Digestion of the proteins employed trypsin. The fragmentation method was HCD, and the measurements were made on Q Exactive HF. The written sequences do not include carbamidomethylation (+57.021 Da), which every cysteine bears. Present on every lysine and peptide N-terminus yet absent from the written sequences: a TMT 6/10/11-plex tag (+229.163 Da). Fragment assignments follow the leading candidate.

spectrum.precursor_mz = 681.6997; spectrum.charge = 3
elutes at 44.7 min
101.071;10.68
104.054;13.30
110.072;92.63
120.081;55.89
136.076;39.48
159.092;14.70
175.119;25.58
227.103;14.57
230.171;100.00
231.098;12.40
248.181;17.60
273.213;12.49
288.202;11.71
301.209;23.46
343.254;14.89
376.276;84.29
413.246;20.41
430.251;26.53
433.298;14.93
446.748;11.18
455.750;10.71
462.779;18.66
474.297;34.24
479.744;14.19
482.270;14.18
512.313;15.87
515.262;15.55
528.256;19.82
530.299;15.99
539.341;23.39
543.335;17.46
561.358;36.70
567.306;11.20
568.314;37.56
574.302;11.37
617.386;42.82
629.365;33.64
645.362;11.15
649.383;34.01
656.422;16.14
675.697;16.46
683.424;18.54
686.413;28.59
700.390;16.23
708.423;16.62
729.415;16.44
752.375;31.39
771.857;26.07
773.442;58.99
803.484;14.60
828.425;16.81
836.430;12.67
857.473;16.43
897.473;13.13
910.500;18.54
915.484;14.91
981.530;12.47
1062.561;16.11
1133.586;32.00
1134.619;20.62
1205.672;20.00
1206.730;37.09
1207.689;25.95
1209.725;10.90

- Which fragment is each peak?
  101.071 [imm. Q] | 104.054 [imm. M] | 110.072 [imm. H] | 120.081 [imm. F] | 136.076 [imm. Y] | 230.171 [whole tag] | 343.254 [b(1)] | 376.276 [y(1)] | 446.748 [y(5)-H2O(2+)] | 455.750 [y(5)(2+)] | 474.297 [b(2)] | 482.270 [y(6)-H2O(2+)] | 539.341 [y(2)] | 675.697 [precursor-H2O(3+)] | 686.413 [y(3)] | 700.390 [b(4)] | 773.442 [y(4)] | 897.473 [b(6)-H2O] | 910.500 [y(5)] | 915.484 [b(6)] | 981.530 [y(6)] | 1062.561 [b(7)] | 1133.586 [b(8)]

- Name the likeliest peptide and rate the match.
  LMPEQSFAHSFYK
ID confidence: secure